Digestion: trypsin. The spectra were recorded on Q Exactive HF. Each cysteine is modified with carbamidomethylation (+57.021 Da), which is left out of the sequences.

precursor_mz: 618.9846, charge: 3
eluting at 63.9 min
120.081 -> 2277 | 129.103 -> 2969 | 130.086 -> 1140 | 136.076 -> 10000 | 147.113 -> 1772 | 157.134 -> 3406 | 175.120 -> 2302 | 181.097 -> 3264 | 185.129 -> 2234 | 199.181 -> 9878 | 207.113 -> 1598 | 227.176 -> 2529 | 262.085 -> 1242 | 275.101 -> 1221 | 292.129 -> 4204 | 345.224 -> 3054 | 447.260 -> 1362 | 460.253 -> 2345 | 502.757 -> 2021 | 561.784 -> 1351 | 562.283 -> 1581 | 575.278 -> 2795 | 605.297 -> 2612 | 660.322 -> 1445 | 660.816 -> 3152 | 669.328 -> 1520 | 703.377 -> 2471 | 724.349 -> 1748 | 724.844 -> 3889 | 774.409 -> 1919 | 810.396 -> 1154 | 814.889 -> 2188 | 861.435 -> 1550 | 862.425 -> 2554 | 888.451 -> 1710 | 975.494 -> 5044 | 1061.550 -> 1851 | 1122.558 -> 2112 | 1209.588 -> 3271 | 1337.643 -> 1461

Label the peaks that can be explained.
Imm-F: 120.081
Imm-Y: 136.076
y1: 175.120
a2: 199.181
b2: 227.176
internal-YQ: 292.129
y3: 345.224
y4: 460.253
y10^2: 561.784
y10^2 iso1: 562.283
y5: 575.278
y11^2: 605.297
y12-18^2: 660.322
y12-17^2: 660.816
y12^2: 669.328
y6: 703.377
y13-18^2: 724.349
y13-17^2: 724.844
y7: 774.409
y14^2: 814.889
y15-18^2: 862.425
y8: 888.451
y9: 975.494
y10: 1122.558
y11: 1209.588
y12: 1337.643

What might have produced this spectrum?
LIYQQSFSNAKDDVAR 99%